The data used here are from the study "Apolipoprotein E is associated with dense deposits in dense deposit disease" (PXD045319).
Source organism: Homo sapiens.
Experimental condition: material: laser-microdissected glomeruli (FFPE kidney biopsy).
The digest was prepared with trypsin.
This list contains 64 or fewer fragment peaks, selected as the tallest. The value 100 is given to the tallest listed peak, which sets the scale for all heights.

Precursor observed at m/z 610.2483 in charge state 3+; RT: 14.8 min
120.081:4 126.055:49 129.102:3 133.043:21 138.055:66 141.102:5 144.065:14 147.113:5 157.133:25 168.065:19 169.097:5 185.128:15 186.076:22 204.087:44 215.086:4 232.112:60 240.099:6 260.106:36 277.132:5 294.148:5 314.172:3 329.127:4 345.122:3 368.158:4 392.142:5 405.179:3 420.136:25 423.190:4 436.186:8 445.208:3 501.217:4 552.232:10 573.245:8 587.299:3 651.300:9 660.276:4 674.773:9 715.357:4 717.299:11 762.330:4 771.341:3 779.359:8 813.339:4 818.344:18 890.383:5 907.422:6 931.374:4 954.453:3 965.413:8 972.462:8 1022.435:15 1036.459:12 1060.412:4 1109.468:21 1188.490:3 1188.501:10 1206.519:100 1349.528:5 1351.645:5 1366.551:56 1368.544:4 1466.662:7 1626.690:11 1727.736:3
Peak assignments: -
Best match: unknown